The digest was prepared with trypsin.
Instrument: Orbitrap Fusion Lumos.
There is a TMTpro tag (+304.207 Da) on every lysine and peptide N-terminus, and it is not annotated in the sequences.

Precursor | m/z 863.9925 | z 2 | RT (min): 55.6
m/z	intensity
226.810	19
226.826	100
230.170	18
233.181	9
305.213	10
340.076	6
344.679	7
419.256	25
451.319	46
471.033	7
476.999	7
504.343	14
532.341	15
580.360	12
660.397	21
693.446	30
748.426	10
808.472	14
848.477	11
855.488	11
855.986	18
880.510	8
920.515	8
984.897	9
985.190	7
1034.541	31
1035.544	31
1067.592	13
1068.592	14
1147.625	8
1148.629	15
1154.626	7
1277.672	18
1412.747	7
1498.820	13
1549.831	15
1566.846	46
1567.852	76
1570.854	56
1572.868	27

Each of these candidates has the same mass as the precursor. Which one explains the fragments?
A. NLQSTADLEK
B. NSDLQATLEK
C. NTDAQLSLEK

NLQSTADLEK (A). Matched fragment ions of the b and y series: 11 for A, 6 for B and 6 for C.

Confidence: 99%
Annotated peaks:
| m/z | ion |
|---|---|
| 305.21 | cleaved tag |
| 419.26 | b1 |
| 451.32 | y1 |
| 504.34 | a2 |
| 532.34 | b2 |
| 580.36 | y2 |
| 660.40 | b3 |
| 693.45 | y3 |
| 808.47 | y4 |
| 848.48 | b5 |
| 1034.54 | b7 |
| 1035.54 | b7 isotope |
| 1067.59 | y7 |
| 1068.59 | y7 isotope |
| 1147.63 | b8 |